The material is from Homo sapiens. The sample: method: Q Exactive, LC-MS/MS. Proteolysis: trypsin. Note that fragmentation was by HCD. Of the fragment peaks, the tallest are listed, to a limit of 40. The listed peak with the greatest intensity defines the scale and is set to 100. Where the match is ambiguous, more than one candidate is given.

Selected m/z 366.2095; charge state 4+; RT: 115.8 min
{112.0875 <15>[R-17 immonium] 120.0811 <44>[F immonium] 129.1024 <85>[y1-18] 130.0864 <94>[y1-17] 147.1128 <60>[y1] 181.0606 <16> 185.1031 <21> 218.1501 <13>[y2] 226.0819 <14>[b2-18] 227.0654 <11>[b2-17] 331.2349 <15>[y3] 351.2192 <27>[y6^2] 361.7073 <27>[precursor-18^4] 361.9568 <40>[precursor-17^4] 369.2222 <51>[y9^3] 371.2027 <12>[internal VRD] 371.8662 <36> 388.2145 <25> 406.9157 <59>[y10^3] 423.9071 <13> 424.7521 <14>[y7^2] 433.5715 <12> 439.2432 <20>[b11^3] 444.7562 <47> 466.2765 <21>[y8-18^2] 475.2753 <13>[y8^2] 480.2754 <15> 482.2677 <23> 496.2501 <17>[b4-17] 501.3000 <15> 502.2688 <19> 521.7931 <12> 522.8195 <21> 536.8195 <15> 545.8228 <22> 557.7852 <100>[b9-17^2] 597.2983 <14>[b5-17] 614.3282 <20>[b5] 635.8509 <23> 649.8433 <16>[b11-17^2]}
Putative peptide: QDIRTFVRDIAK - high, 99%
PTMs: none | Theoretical neutral mass: 1460.8100 Da | Mass error: -0.7 ppm | Explained intensity: 71% | Protein match: TBC1 domain family member 24 (TBC1D24, Q9ULP9) | Position in protein: 267-278 | Measured neutral mass: 1460.809 Da